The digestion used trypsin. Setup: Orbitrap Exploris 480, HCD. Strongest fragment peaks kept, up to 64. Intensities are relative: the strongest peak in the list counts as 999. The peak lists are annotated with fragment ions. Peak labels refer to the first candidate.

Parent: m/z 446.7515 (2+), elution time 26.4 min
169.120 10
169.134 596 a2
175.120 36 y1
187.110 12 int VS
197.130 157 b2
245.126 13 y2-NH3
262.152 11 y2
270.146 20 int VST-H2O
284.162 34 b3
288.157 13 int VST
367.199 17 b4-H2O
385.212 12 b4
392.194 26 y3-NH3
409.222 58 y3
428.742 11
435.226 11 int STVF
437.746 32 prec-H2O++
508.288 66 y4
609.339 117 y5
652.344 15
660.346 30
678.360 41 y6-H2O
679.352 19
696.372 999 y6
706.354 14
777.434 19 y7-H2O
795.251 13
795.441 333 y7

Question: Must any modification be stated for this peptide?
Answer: No.

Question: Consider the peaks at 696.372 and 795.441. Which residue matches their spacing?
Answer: The separation is 99.069, consistent with valine (V) at residue mass 99.068.

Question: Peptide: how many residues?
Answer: Number of residues: 8.

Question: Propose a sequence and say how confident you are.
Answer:
- PVSTVFSR, near certain

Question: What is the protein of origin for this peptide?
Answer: histidine kinase (C3Y92_05210, A0A4V0YQL0, Solidesulfovibrio carbinolicus), residues 665 to 672.

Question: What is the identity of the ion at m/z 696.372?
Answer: At m/z 696.372: y6, corresponding to the last 6 residues (STVFSR), charge 1+.